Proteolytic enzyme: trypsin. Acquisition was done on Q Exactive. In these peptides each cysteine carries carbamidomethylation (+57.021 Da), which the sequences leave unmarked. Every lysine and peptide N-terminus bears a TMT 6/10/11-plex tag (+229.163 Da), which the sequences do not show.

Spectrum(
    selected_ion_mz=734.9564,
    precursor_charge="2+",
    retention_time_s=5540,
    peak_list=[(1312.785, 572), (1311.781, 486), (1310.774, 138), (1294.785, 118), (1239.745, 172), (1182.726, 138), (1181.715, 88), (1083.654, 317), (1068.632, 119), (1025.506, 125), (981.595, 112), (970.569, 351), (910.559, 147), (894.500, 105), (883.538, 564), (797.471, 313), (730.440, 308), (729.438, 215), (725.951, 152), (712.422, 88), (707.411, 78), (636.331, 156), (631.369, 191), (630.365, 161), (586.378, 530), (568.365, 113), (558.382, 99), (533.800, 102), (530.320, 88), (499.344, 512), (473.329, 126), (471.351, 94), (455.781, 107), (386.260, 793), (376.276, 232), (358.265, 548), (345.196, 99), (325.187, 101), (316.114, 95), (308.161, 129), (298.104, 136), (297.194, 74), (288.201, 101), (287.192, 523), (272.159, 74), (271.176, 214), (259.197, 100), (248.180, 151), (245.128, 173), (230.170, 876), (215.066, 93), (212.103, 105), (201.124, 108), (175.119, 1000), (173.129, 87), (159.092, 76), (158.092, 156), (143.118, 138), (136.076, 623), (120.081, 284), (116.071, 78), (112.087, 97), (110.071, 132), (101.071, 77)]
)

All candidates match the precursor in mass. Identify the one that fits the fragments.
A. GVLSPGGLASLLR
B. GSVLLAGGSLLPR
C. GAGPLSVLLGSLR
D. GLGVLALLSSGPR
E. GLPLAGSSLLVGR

GVLSPGGLASLLR, listed as A. Matched b and y ion counts: 16 for A, 6 for B, 7 for C, 5 for D and 4 for E.

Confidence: very high
Ion assignments: immonium R-NH3 = 112.087, y1-NH3 = 158.092, LS-CO internal = 173.129, y1 = 175.119, LS internal = 201.124, PGG internal = 212.103, whole tag = 230.170, a1 = 259.197, y2-NH3 = 271.176, LAS internal = 272.159, b1 = 287.192, y2 = 288.201, PGGL internal = 325.187, a2 = 358.265, b2 = 386.260, a3 = 471.351, b3 = 499.344, a4 = 558.382, b4-H2O = 568.365, b4 = 586.378, precursor-H2O++ = 725.951, b7 = 797.471, y9 = 883.538, b8 = 910.559, y10 = 970.569, b9 = 981.595, b10 = 1068.632, y11 = 1083.654, b11 = 1181.715, y12 = 1182.726, b12 = 1294.785